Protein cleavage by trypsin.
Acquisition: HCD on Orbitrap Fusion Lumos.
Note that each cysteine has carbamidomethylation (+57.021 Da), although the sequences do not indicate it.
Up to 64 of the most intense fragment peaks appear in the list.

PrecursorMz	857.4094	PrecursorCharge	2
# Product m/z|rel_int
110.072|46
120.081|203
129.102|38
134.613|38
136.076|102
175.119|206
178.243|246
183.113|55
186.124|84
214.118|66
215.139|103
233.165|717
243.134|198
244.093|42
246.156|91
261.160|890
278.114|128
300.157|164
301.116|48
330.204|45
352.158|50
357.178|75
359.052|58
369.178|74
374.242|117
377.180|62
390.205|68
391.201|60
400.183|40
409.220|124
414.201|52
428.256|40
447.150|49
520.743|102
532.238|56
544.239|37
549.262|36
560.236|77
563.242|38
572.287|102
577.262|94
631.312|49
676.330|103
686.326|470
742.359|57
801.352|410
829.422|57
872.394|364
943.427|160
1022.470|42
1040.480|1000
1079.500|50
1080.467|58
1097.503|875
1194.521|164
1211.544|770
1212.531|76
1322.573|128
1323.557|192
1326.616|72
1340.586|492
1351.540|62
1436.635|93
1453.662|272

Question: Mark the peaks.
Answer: 120.081 [Imm-F], 136.076 [Imm-Y], 175.119 [y1], 215.139 [internal-LE-CO], 233.165 [a2], 243.134 [internal-LE], 244.093 [internal-EN], 246.156 [y2], 261.160 [b2], 278.114 [internal-NY], 301.116 [internal-ENG], 357.178 [internal-LEN], 374.242 [b3], 390.205 [internal-FLE], 409.220 [y3], 414.201 [internal-LENG], 520.743 [y9^2], 572.287 [y4], 686.326 [y5], 801.352 [y6], 872.394 [y7], 943.427 [y8], 1022.470 [y9-H2O], 1040.480 [y9], 1079.500 [y10-H2O], 1080.467 [y10-NH3], 1097.503 [y10], 1194.521 [y11-NH3], 1211.544 [y11], 1322.573 [y12-H2O], 1323.557 [y12-NH3], 1340.586 [y12], 1436.635 [y13-NH3], 1453.662 [y13]

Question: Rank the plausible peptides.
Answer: IFLENGPAADNYYAR
How sure: highly likely